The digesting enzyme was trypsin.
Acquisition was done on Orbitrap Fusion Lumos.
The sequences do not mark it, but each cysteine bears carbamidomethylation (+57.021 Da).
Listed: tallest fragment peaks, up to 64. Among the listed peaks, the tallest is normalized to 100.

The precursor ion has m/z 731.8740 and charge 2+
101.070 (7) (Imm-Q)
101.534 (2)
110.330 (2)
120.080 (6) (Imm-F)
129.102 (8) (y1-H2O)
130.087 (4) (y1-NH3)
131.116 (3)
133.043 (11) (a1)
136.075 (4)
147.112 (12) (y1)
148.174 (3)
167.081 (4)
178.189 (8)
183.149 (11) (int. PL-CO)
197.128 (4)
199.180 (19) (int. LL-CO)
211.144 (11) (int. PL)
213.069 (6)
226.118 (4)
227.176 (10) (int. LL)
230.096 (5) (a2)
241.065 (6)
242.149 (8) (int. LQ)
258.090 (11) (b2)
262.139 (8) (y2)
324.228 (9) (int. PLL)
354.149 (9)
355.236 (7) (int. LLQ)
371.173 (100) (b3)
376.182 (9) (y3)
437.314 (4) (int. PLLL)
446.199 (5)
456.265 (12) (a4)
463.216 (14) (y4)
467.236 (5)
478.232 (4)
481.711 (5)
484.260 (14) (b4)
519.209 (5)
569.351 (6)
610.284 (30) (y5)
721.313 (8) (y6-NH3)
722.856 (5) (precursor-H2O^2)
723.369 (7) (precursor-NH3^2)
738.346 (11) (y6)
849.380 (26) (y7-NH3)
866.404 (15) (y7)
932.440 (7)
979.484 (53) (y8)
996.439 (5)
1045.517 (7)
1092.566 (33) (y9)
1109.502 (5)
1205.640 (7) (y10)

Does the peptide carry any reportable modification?
No, none.

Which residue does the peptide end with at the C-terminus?
That is lysine (K).

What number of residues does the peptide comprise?
12 residues.

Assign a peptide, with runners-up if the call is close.
CPLLLQQFSNDK, probability 0.99

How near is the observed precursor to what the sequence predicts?
With a calculated m/z of 731.8716, the error comes to +3.3 ppm.

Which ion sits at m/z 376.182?
m/z 376.182 is due to y3, that is, the last 3 residues (NDK), charge 1+.